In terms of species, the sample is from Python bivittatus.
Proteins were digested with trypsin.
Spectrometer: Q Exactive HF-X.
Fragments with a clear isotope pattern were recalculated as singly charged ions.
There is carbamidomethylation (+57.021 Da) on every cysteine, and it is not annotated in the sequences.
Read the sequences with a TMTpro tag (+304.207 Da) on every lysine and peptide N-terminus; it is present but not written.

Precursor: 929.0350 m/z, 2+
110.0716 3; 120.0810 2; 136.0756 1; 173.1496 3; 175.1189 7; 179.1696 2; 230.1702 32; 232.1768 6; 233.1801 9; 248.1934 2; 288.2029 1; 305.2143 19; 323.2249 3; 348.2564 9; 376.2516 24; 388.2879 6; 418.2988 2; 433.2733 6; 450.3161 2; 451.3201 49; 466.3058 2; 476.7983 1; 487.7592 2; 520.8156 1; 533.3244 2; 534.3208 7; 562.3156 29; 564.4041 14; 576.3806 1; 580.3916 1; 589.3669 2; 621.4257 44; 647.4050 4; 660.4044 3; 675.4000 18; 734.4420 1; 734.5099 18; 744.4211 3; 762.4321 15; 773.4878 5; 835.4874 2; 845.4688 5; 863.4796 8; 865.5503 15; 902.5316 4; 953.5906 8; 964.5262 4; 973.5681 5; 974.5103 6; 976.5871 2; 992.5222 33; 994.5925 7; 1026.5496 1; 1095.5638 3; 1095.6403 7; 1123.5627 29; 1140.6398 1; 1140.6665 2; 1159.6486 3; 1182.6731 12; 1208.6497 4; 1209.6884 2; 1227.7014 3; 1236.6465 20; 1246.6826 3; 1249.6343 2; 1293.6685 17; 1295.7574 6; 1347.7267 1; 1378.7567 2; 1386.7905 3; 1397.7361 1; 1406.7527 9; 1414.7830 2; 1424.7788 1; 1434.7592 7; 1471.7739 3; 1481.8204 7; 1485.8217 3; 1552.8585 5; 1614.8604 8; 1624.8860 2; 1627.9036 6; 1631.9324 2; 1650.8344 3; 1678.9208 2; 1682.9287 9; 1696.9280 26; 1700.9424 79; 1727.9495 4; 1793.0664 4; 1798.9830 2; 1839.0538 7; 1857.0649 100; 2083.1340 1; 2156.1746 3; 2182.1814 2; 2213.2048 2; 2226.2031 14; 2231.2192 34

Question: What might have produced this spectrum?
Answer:
1. AGELSTEMLGLK, probability 0.99

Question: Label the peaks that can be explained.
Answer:
451.3201: y1
564.4041: y2
621.4257: y3
734.5099: y4
865.5503: y5
994.5925: y6
1095.6403: y7
1182.6731: y8
1295.7574: y9
1481.8204: y11
376.2516: b1
433.2733: b2
562.3156: b3
675.4000: b4
762.4321: b5
863.4796: b6
992.5222: b7
1123.5627: b8
1236.6465: b9
1293.6685: b10
1406.7527: b11
976.5871: y6-H2O
744.4211: b5-H2O
845.4688: b6-H2O
974.5103: b7-H2O
348.2564: a1
534.3208: a3
647.4050: a4
734.4420: a5
835.4874: a6
964.5262: a7
1095.5638: a8
1208.6497: a9
1378.7567: a11
1857.0649: p
305.2143: cleaved tag

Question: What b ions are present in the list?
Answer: b1, b2, b3, b4, b5, b6, b7, b8, b9, b10 and b11.

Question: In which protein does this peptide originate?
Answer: Uncharacterized protein C12orf73 homolog (CUNH12orf73, A0A9F2R884), residues 44 to 55.

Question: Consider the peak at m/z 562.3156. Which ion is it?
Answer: Peak m/z 562.3156 -> b3: the first 3 residues (AGE), charge 1+.